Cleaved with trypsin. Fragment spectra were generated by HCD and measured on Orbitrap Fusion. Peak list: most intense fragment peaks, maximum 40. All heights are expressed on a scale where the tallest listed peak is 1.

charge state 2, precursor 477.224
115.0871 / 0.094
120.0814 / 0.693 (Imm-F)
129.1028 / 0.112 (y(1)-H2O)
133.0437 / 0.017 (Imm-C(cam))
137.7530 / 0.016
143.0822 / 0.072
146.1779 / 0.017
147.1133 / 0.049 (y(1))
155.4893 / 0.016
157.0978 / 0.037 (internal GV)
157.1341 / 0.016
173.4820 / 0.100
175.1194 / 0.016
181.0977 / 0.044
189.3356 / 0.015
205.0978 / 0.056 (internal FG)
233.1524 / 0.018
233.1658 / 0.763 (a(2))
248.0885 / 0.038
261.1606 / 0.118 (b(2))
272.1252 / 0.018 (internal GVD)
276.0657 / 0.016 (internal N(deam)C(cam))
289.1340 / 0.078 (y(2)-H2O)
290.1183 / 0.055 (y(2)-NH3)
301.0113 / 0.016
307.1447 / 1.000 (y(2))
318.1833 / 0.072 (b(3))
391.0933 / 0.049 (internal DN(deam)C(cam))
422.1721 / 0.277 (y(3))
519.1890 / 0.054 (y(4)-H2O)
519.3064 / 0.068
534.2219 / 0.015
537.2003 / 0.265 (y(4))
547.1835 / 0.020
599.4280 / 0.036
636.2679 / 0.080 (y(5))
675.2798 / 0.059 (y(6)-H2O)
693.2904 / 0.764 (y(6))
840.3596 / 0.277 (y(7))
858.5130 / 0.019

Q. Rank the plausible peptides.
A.
1. LFGVDN(deam)C(cam)K 0.99

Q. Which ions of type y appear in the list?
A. y1, y2, y3, y4, y5, y6 and y7.

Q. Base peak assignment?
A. m/z 307.1447 corresponds to y(2), i.e. the last 2 residues (CK), charge 1+.

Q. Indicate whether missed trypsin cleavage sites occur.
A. No missed cleavages.